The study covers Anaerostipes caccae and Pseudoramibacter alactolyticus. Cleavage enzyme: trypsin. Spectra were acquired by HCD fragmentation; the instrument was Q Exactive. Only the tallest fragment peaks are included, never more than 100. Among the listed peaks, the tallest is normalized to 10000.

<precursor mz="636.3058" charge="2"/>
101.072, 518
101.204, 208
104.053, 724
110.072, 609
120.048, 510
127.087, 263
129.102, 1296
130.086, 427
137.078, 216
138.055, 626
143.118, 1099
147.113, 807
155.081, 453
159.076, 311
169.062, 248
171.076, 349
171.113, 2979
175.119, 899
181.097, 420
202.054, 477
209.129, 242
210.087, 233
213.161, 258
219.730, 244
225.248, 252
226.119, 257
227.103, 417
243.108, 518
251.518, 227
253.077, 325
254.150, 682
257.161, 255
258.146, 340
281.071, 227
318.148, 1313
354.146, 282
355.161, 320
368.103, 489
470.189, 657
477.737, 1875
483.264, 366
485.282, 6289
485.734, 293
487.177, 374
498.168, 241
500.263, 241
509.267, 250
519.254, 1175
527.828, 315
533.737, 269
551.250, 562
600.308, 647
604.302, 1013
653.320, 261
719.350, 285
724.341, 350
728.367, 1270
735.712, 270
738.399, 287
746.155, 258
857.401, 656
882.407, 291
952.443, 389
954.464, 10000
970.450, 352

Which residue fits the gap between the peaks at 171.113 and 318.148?
Peak-to-peak difference 147.035; matches methionine (M) with oxidation, residue mass 147.035.

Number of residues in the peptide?
Peptide length = 11 residues.

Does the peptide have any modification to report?
Yes, record oxidation on M3.

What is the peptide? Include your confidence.
VAM(ox)PEQDPNVR (prob. 99%)

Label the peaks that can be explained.
101.072 -> Imm-Q | 104.053 -> Imm-M | 143.118 -> a2 | 171.113 -> b2 | 175.119 -> y1 | 227.103 -> internal PE | 254.150 -> b3-64 | 257.161 -> y2-17 | 318.148 -> b3 | 355.161 -> internal PEQ | 470.189 -> internal PEQD | 477.737 -> y8^2 | 485.282 -> y4 | 519.254 -> y9-64^2 | 551.250 -> y9^2 | 600.308 -> y5 | 604.302 -> p-64^2 | 728.367 -> y6 | 857.401 -> y7 | 954.464 -> y8

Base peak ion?
What appears at m/z 954.464 is y8, namely the last 8 residues (PEQDPNVR), charge 1+.

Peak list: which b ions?
b2 and b3.

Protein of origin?
Glutamate synthase (NADPH), homotetrameric (gltA, B0MGB5, Anaerostipes caccae), residues 9 to 19.

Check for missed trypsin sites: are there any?
Missed cleavages: none.